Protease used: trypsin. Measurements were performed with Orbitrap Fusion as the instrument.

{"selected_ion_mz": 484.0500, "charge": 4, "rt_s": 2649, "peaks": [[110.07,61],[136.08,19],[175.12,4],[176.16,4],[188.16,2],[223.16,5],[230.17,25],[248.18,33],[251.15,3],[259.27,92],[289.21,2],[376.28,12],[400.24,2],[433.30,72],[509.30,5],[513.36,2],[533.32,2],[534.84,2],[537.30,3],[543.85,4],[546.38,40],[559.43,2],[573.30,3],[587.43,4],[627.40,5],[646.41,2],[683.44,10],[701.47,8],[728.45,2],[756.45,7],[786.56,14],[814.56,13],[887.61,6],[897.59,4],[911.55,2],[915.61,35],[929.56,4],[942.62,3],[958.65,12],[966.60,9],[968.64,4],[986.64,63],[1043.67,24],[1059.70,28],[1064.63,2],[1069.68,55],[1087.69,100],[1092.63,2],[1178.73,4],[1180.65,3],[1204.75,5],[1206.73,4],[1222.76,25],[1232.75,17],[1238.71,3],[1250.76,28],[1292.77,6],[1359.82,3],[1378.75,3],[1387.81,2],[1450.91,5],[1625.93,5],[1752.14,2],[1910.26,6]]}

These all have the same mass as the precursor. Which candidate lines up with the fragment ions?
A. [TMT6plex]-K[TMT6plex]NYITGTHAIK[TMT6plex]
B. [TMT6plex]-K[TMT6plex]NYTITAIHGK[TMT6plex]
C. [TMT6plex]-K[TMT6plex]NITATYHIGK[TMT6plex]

C fits best.

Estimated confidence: 0.99
Ions assigned:
m/z 1087.69: b6
m/z 433.30: y2
m/z 986.64: b5
m/z 110.07: imm(H)
m/z 1069.68: b6-H2O
m/z 546.38: y3
m/z 915.61: b4
m/z 1059.70: a6
m/z 1250.76: b7
m/z 230.17: tag ion
m/z 1222.76: a7
m/z 136.08: imm(Y)
m/z 1232.75: b7-H2O
m/z 786.56: a3
m/z 814.56: b3
m/z 958.65: a5
m/z 376.28: y1
m/z 683.44: y4
m/z 701.47: b2
m/z 887.61: a4
m/z 223.16: HI-CO internal
m/z 968.64: b5-H2O
m/z 897.59: b4-H2O
m/z 587.43: b1
m/z 251.15: HI internal
m/z 1359.82: a8
m/z 1387.81: b8
m/z 559.43: a1